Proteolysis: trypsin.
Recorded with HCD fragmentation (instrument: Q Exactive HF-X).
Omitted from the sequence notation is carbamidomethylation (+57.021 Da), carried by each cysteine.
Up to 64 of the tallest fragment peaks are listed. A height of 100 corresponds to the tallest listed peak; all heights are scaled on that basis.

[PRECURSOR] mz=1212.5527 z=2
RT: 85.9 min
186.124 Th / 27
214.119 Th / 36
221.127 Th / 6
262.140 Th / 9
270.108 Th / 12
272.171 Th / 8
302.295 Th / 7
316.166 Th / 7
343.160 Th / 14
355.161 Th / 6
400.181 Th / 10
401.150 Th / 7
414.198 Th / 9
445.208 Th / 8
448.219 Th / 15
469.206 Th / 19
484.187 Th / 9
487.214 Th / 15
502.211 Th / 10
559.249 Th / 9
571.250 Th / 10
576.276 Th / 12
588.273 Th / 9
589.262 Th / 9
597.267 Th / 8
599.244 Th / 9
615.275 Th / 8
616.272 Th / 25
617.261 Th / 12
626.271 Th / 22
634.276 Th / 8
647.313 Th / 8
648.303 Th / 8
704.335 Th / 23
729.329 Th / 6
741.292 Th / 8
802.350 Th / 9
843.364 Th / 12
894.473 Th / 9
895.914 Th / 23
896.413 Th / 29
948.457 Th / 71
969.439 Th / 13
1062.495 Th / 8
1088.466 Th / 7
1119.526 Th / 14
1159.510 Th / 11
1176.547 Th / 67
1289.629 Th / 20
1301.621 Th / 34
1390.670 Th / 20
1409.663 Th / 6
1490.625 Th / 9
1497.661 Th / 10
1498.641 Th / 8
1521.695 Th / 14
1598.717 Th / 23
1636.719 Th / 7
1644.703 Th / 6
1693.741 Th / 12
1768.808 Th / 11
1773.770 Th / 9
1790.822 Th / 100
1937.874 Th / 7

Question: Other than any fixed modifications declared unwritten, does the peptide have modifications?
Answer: No modification to report.

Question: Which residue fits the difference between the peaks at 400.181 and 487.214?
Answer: Gap: 87.033 | Match: serine (S) | Residue mass: 87.032

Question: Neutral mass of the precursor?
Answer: With 1.00728 as the proton mass, (m/z − 1.00728) × 2 = 2423.091 Da.

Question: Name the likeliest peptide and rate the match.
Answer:
1) NVEGSFPGDMTIGGNPFGAQWDK	high

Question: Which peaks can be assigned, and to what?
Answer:
y2+ 262.140
y3+ 448.219
y4+ 576.276
y5+ 647.313
y6+ 704.335
y8+ 948.457
y9+ 1062.495
y10+ 1119.526
y11+ 1176.547
y12+ 1289.629
y13+ 1390.670
y14+ 1521.695
y15+ 1636.719
y16+ 1693.741
y17+ 1790.822
y17++ 895.914
y18+ 1937.874
y18++ 969.439
b2+ 214.119
b3+ 343.160
b4+ 400.181
b5+ 487.214
b6+ 634.276
y4-NH3+ 559.249
y11-NH3+ 1159.510
y17-NH3+ 1773.770
b5-H2O+ 469.206
b6-H2O+ 616.272
b6-NH3+ 617.261
a2+ 186.124
internal-PGD 270.108
internal-PGDM 401.150
internal-PGDMTI 615.275
y17++ 13C 896.413

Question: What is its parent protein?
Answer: Light harvesting complex protein (LHCP7, D8LJH9), residues 33 to 55.

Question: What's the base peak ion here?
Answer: You are looking at y17+ at m/z 1790.822, which corresponds to the last 17 residues (PGDMTIGGNPFGAQWDK), charge 1+.